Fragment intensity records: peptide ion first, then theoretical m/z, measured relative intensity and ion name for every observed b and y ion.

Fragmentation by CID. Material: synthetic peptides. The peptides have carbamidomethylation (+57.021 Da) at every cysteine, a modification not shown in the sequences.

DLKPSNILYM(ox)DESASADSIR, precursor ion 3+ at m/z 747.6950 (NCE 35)
229.118 5 b2
271.153 2 b5++
288.203 10 y2
328.174 3 b6++
357.213 16 b3
360.188 5 y7++
375.235 21 y3
384.716 9 b7++
403.704 5 y8++
441.258 9 b8++
454.266 9 b4
468.225 7 y9++
490.262 34 y4
522.790 9 b9++
525.739 16 y10++
541.298 14 b5
561.299 43 y5
596.308 14 b10++
599.256 29 y11++
648.331 98 y6
653.821 22 b11++
655.341 28 b6
680.788 62 y12++
718.342 59 b12++
719.368 100 y7
737.330 26 y13++
761.858 10 b13++
768.425 38 b7
793.872 10 y14++
797.377 34 b14++
806.400 72 y8
840.893 12 b15++
850.893 12 y15++
876.411 28 b16++
881.509 40 b8
894.409 9 y16++
933.925 41 b17++
935.443 9 y9
942.936 66 y17++
977.441 21 b18++
1033.983 22 b19++
1044.572 19 b9
1050.470 26 y10
1063.525 5 y19++
1191.608 5 b10
1197.505 17 y11
1306.635 2 b11
1360.568 10 y12

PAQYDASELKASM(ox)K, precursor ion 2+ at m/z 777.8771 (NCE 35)
297.156 45 b3
381.180 18 y3
452.217 45 y4
460.219 27 b4
575.246 100 b5
580.312 36 y5
629.803 27 y11++
646.283 18 b6
693.396 100 y6
704.824 18 b13++
729.351 73 y13++
733.315 18 b7
822.439 27 y7
862.358 27 b8
909.471 64 y8
975.442 36 b9
980.508 100 y9
1095.535 73 y10
1103.537 27 b10
1174.574 36 b11
1258.598 73 y11
1261.606 18 b12

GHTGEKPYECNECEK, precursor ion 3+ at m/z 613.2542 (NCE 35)
195.088 13 b2
296.135 3 b3
420.155 1 y6++
436.186 5 y3
482.199 3 b5
565.229 2 y4
580.245 1 b10++
679.272 9 y5
701.788 2 b12++
743.303 2 y11++
771.814 100 y12++
822.337 88 y13++
839.302 9 y6
846.325 7 b14++
968.345 5 y7
1131.408 2 y8
1228.461 9 y9

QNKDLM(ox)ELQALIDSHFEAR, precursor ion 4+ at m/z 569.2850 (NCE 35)
175.119 1 y1
243.109 6 b2
246.156 15 y2
325.495 2 y8+++
330.167 4 y5++
371.204 1 b3
373.679 51 b6++
375.199 5 y3
386.868 1 y10+++
429.554 17 y11+++
431.196 14 y7++
438.200 12 b7++
467.249 8 y12+++
486.231 23 b4
487.738 34 y8++
494.742 13 b8++
510.263 2 y13+++
522.267 17 y4
544.280 55 y9++
558.771 13 b9++
559.275 12 y14+++
579.799 34 y10++
594.290 5 b10++
596.970 7 y15+++
599.315 3 b5
633.980 1 b16+++
635.312 50 y16+++
643.828 100 y11++
650.832 4 b11++
659.326 4 y5
676.995 9 b17+++
678.010 5 y17+++
700.370 14 y12++
707.374 1 b12++
716.025 5 y18+++
746.358 9 y6
764.891 25 y13++
838.409 2 y14++
861.385 10 y7
875.393 3 b7
894.951 1 y15++
952.465 1 y16++
974.469 3 y8
988.477 1 b8